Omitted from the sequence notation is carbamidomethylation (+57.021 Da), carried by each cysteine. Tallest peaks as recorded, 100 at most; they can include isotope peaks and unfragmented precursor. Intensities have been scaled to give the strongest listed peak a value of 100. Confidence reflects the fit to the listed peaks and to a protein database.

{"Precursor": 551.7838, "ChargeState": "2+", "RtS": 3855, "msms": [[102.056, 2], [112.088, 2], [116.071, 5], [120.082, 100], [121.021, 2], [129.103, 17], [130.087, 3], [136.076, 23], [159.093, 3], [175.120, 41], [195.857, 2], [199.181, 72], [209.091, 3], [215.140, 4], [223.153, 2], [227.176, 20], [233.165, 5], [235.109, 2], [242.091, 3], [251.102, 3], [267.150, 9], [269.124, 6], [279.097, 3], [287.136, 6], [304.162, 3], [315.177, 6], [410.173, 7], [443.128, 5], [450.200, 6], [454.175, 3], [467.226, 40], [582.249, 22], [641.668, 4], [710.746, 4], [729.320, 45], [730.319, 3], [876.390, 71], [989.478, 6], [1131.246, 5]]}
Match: LLFFDYER
Estimated probability: 99%
Formula: C54H75N11O14
Precursor error: +3.2 ppm
Intensity explained: 84%
Bonds covered: 7 of 7
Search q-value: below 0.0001
Source protein: DUF2399 domain-containing protein (FUT82_14380, A0A0B7GWP6)
Neutral mass: 1101.553 Da
What each peak is: y1 175.120, y2 304.162, y3 467.226, y4 582.249, y5 729.320, y6 876.390, y7 989.478, b2 227.176, y2-NH3 287.136, y3-NH3 450.200, a2 199.181, internal DY-CO 251.102, internal DY 279.097, internal FFD 410.173, imm E 102.056, imm R-NH3 112.088, imm F 120.082, imm Y 136.076, y5 M+1 730.319

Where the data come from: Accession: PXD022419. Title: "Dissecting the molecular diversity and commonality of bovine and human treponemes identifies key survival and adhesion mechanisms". Experimental condition: material: cell pellet. Enzyme used for proteolysis: trypsin. Spectrometer: Q Exactive.